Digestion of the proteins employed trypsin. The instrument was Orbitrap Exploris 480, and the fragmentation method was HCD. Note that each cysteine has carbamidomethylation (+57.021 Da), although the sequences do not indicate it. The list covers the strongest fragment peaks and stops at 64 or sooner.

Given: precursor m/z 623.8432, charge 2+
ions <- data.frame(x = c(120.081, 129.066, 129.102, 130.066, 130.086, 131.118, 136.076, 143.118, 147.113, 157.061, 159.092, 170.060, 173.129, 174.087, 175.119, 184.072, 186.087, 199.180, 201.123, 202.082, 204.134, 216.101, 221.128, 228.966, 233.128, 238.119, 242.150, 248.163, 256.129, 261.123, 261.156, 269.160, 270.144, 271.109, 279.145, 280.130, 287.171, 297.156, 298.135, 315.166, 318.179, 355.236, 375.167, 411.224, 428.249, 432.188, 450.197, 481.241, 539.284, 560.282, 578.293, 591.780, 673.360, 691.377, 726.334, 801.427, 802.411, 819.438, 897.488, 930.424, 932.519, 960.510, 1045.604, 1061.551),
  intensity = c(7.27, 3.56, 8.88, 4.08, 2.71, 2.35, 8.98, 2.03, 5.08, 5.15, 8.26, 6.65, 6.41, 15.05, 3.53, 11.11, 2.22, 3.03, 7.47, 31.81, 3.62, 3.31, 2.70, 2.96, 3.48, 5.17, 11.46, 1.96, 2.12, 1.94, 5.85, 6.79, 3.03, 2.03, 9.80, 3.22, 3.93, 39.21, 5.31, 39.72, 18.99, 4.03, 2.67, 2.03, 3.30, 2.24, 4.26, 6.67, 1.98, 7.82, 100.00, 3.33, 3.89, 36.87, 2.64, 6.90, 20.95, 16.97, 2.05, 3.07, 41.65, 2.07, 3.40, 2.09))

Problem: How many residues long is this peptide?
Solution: It has 12 residues.

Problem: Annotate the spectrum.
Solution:
y1: 147.113
y2: 204.134
y3: 261.156
y4: 318.179
y5: 481.241
y6: 578.293
y7: 691.377
y8: 819.438
y9: 932.519
y10: 1045.604
b2: 202.082
b3: 315.166
b4: 428.249
y1-H2O: 129.102
y1-NH3: 130.086
y8-NH3: 802.411
b2-H2O: 184.072
b3-H2O: 297.156
b4-NH3: 411.224
b5-NH3: 539.284
a2: 174.087
a3: 287.171
internal SL-CO: 173.129
internal SL: 201.123
internal PY-CO: 233.128
internal LQ: 242.150
internal PY: 261.123
internal LLQ: 355.236
internal PYGG: 375.167
internal PYGGG: 432.188
Y immonium: 136.076

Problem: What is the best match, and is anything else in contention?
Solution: NSLLQLPYGGGK (0.99)

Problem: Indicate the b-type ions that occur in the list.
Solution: b2, b3 and b4.